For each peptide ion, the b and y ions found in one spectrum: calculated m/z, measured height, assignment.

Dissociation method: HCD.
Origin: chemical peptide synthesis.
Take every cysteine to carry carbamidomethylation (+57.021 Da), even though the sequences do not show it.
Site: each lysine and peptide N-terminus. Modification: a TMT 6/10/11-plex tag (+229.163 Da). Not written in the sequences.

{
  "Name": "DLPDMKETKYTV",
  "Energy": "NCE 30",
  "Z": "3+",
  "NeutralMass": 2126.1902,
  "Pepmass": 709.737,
  "peaks": [[345.197, 60, "b1"], [458.281, 36, "b2"], [555.334, 2, "b3"], [579.833, 10, "b6^2"], [644.355, 14, "b7^2"], [663.905, 5, "y7^2"], [670.361, 65, "b4"], [694.878, 3, "b8^2"], [729.426, 100, "y8^2"], [739.455, 4, "y4"], [786.939, 2, "y9^2"], [801.401, 2, "b5"], [835.465, 23, "y10^2"], [840.503, 7, "y5"], [892.007, 16, "y11^2"], [969.545, 4, "y6"]]
}

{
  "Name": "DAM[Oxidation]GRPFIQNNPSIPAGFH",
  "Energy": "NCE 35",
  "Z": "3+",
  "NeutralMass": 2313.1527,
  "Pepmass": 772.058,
  "peaks": [[156.077, 100, "y1"], [303.145, 15, "y2"], [345.197, 26, "b1"], [360.167, 13, "y3"], [388.700, 1, "b5^2"], [416.234, 1, "b2"], [431.204, 4, "y4"], [510.760, 2, "b7^2"], [528.257, 46, "y5"], [567.302, 3, "b8^2"], [631.332, 3, "b9^2"], [641.341, 2, "y6"], [688.353, 5, "b10^2"], [745.375, 20, "b11^2"], [776.392, 1, "b5"], [793.901, 4, "b12^2"], [825.425, 3, "y8"], [837.417, 29, "b13^2"], [876.452, 1, "y16^2"], [893.959, 13, "b14^2"], [978.004, 2, "b16^2"], [1006.515, 2, "b17^2"], [1080.049, 2, "b18^2"], [1538.775, 1, "y14"]]
}

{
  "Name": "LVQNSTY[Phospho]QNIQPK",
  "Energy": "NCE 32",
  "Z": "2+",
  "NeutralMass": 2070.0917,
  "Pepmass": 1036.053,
  "peaks": [[343.254, 18, "b1"], [376.276, 7, "y1"], [442.323, 18, "b2"], [473.328, 100, "y2"], [570.381, 13, "b3"], [601.387, 16, "y3"], [684.424, 10, "b4"], [714.471, 5, "y4"], [771.456, 5, "b5"], [828.514, 5, "y5"], [872.504, 4, "b6"], [956.573, 3, "y6"], [1115.534, 4, "b7"], [1199.602, 2, "y7"], [1243.592, 4, "b8"], [1300.650, 2, "y8"], [1357.635, 6, "b9"], [1387.682, 2, "y9"], [1470.719, 7, "b10"], [1501.725, 3, "y10"], [1598.778, 13, "b11"], [1728.852, 2, "y12"]]
}

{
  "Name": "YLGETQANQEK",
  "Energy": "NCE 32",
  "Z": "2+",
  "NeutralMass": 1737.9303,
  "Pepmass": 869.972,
  "peaks": [[376.276, 73, "y1"], [393.234, 100, "b1"], [505.318, 34, "y2"], [506.318, 69, "b2"], [563.339, 20, "b3"], [633.377, 25, "y3"], [673.859, 3, "y10^2"], [692.382, 58, "b4"], [747.420, 41, "y4"], [793.429, 29, "b5"], [818.457, 44, "y5"], [921.488, 34, "b6"], [946.516, 25, "y6"], [992.525, 31, "b7"], [1047.563, 47, "y7"], [1106.568, 20, "b8"], [1176.606, 14, "y8"], [1233.627, 66, "y9"], [1234.627, 39, "b9"], [1346.711, 51, "y10"], [1363.669, 27, "b10"]]
}

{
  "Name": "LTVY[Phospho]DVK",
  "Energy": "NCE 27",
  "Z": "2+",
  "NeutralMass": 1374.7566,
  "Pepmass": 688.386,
  "peaks": [[343.254, 65, "b1"], [376.276, 34, "y1"], [444.302, 27, "b2"], [475.344, 100, "y2"], [517.262, 6, "y6^2"], [543.370, 14, "b3"], [590.371, 5, "y3"], [833.401, 12, "y4"], [901.427, 68, "b5"], [932.469, 14, "y5"], [1000.495, 19, "b6"], [1033.517, 48, "y6"]]
}

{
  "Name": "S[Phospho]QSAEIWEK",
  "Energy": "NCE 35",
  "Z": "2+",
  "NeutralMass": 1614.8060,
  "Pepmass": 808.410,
  "peaks": [[376.276, 100, "y1"], [397.169, 29, "b1"], [505.318, 55, "y2"], [525.227, 2, "b2"], [612.259, 3, "b3"], [683.296, 4, "b4"], [691.398, 88, "y3"], [804.482, 41, "y4"], [812.339, 21, "b5"], [925.423, 10, "b6"], [933.524, 21, "y5"], [1004.561, 20, "y6"], [1091.593, 20, "y7"], [1111.502, 3, "b7"], [1219.652, 12, "y8"]]
}

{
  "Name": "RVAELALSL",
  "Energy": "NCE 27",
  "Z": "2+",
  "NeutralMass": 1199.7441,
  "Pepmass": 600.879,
  "peaks": [[132.102, 4, "y1"], [219.134, 39, "y2"], [332.218, 5, "y3"], [343.213, 6, "b4^2"], [386.271, 2, "b1"], [399.755, 5, "b5^2"], [435.274, 23, "b6^2"], [491.816, 91, "b7^2"], [535.332, 100, "b8^2"], [556.377, 2, "b3"], [685.419, 4, "b4"], [798.503, 4, "b5"], [869.541, 16, "b6"], [982.625, 22, "b7"], [1069.657, 4, "b8"]]
}

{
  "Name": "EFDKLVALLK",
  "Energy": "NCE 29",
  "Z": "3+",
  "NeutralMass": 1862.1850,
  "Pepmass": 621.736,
  "peaks": [[376.276, 29, "y1"], [489.360, 29, "y2"], [546.329, 43, "b5^2"], [595.863, 100, "b6^2"], [602.444, 29, "y3"], [631.381, 57, "b7^2"], [673.481, 43, "y4"], [687.924, 57, "b8^2"], [744.466, 29, "b9^2"], [752.997, 29, "y9^2"], [772.549, 14, "y5"]]
}

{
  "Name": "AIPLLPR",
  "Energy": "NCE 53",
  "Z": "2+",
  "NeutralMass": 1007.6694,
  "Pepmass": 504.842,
  "peaks": [[175.119, 22, "y1"], [272.172, 22, "y2"], [301.207, 76, "b1"], [385.256, 4, "y3"], [414.291, 100, "b2"], [498.340, 2, "y4"], [511.344, 8, "b3"], [595.393, 9, "y5"], [624.428, 9, "b4"]]
}

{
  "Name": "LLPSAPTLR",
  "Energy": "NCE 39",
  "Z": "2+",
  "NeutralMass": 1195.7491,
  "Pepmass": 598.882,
  "peaks": [[175.119, 55, "y1"], [288.203, 6, "y2"], [343.254, 100, "b1"], [371.216, 2, "y7^2"], [456.338, 52, "b2"], [486.303, 7, "y4"], [557.341, 3, "y5"], [640.423, 7, "b4"], [644.373, 2, "y6"], [711.460, 16, "b5"], [741.425, 33, "y7"], [854.509, 14, "y8"], [909.561, 4, "b7"], [1022.645, 2, "b8"]]
}